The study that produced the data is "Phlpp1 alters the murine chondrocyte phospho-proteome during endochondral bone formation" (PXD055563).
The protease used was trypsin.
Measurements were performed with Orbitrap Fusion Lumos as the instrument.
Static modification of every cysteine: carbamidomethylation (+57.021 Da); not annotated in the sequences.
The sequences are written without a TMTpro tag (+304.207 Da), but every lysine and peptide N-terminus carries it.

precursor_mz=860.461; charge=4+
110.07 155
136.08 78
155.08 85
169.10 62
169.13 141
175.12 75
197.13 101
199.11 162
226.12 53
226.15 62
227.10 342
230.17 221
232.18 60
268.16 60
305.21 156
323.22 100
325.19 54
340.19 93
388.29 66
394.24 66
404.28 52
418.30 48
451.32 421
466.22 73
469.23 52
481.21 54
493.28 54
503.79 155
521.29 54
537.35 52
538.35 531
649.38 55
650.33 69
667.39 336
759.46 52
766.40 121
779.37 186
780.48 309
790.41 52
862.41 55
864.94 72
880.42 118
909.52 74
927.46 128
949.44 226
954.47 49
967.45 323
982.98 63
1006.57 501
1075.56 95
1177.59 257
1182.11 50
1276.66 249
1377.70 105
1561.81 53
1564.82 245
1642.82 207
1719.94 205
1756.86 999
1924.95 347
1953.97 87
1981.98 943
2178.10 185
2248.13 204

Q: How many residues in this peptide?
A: 27 residues.

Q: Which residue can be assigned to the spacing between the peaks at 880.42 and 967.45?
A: Gap of 87.03 observed, consistent with residue mass 87.03 for serine (S).

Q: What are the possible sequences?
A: SEEETSPLVTHQNPAGPVAIAPELESK
Confidence: 99%

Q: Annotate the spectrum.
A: 110.07 -> imm(H); 155.08 -> internal GP; 169.10 -> internal PA; 169.13 -> internal PV-CO; 197.13 -> internal PV; 199.11 -> internal PE-CO; 226.12 -> internal PAG; 227.10 -> internal PE; 268.16 -> internal PVA; 305.21 -> tag ion; 325.19 -> internal AGPV; 340.19 -> internal PEL; 451.32 -> y1; 469.23 -> internal PELE; 481.21 -> internal THQN; 493.28 -> internal PAGPVA; 503.79 -> y6^2; 521.29 -> b2; 538.35 -> y2; 649.38 -> y3-H2O; 650.33 -> b3; 667.39 -> y3; 779.37 -> b4; 780.48 -> y4; 862.41 -> b5-H2O; 880.42 -> b5; 909.52 -> y5; 927.46 -> b14^2; 949.44 -> b6-H2O; 954.47 -> b15-NH3^2; 967.45 -> b6; 982.98 -> b16-NH3^2; 1006.57 -> y6; 1177.59 -> b8; 1276.66 -> b9; 1377.70 -> b10; 1642.82 -> b12; 1756.86 -> b13; 1924.95 -> b15; 1953.97 -> a16; 1981.98 -> b16; 2178.10 -> b18